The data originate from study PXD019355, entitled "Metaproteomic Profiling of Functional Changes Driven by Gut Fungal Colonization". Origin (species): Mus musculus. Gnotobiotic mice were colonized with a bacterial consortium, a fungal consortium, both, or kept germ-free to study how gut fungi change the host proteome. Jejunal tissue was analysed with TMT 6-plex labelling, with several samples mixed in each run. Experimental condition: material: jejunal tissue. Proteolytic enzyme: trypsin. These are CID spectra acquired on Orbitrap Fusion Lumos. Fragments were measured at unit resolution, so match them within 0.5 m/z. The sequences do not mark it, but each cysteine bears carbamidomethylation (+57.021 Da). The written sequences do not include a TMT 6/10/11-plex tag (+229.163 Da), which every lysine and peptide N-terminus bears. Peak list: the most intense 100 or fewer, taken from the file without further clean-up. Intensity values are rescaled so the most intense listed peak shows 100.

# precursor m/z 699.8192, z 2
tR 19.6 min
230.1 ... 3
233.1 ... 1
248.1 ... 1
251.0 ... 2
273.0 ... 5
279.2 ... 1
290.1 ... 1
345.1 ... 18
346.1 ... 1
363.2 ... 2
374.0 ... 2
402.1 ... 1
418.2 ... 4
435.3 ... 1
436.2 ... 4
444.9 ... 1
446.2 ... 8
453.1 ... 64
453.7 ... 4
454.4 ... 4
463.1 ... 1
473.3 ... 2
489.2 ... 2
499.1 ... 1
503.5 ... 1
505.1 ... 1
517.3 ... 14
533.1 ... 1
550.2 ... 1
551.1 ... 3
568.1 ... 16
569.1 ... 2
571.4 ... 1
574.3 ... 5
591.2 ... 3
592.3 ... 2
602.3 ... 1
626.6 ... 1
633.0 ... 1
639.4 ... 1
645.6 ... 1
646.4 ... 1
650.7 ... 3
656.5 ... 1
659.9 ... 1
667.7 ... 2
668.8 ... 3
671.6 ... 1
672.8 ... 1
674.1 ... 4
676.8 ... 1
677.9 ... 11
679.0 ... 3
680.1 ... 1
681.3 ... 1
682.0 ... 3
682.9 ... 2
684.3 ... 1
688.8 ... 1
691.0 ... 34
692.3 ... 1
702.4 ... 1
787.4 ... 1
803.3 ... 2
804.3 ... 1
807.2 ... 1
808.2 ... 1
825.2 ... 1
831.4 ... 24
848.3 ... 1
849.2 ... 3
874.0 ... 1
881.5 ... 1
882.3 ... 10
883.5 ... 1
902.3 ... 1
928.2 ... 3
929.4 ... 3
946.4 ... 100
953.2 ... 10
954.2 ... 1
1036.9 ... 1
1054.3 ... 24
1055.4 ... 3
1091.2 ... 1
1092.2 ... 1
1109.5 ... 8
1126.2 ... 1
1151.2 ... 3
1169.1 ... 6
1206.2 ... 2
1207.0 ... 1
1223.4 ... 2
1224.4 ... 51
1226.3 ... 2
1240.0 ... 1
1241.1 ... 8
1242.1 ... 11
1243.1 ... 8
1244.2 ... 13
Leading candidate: DTAGQEDYDR - 99%
Formula: C54[13C]4H88N15[15N]O24
Bonds covered: 8 of 9
Peptide ends: one end was not made by the enzyme
Fragment ions:
  273.0 y2-NH3
  345.1 b1
  418.2 a2
  436.2 y3-NH3
  446.2 b2
  453.1 y3
  489.2 a3
  517.3 b3
  551.1 y4-NH3
  568.1 y4
  569.1 y4+i
  574.3 b4
  691.0 p-H2O^2
  803.3 a6
  831.4 b6
  882.3 y7
  883.5 y7+i
  929.4 b7-NH3
  946.4 b7
  953.2 y8
  954.2 y8+i
  1054.3 y9
  1055.4 y9+i
  1109.5 b8
  1224.4 b9